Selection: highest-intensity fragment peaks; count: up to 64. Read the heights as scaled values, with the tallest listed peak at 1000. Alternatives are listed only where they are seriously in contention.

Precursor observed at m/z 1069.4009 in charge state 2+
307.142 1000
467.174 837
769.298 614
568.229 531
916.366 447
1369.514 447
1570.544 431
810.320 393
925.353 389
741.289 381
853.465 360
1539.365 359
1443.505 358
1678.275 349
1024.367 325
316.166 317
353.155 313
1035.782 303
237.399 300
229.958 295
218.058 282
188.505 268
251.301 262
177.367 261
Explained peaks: 307.142 y2; 467.174 y3; 568.229 y4; 810.320 y6; 925.353 y7; 1369.514 y10; 769.298 b7; 916.366 b8; 218.058 int(C(cam)G)
ID: VEC(cam)GEGHFC(cam)HDNQTC(cam)C(cam)K
Chance of being right: 90%
Modifications: carbamidomethylation on C3, carbamidomethylation on C9, carbamidomethylation on C15 and carbamidomethylation on C16
Backbone bonds with an ion: 7 of 16
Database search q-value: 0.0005
Taxon: Mus musculus
Observed mass: 2136.787 Da
Termini: one end was not made by the enzyme

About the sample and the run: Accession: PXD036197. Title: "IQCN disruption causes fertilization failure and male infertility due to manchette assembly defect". The sample was sourced from Mus musculus. The digestion used trypsin. The instrument was Q Exactive HF. Note that fragments of known charge are reported as if singly charged.